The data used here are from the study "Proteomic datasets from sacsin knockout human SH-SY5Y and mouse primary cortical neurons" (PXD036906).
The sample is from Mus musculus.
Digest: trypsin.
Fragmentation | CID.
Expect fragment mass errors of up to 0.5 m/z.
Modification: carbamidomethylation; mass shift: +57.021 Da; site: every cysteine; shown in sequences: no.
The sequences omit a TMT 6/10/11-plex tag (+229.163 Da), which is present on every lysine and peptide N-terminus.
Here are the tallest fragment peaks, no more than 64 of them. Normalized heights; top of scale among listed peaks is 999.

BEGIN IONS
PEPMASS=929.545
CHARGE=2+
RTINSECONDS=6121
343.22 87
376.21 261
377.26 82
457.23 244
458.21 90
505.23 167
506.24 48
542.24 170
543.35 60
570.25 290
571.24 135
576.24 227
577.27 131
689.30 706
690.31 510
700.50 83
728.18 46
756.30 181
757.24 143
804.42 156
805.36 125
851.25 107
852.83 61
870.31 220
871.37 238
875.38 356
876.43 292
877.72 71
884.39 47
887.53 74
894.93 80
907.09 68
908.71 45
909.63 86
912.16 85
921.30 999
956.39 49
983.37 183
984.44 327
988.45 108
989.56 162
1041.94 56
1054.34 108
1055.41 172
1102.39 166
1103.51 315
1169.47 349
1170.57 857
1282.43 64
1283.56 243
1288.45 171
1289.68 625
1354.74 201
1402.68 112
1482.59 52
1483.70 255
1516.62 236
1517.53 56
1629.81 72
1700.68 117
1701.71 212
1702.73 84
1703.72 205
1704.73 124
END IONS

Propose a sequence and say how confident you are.
LNIWNIADIAEK
Estimated confidence: near certain, 99%

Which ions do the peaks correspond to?
b1 = 343.22, y1 = 376.21, y1 iso1 = 377.26, b2 = 457.23, b2 iso1 = 458.21, y2 = 505.23, y2 iso1 = 506.24, a3 = 542.24, b3 = 570.25, b3 iso1 = 571.24, y3 = 576.24, y4 = 689.30, b4 = 756.30, y5 = 804.42, b5 = 870.31, y6 = 875.38, precursor-NH3^2 = 921.30, b6 = 983.37, y7 = 988.45, y8 = 1102.39, b8 = 1169.47, y9 = 1288.45, b11 = 1482.59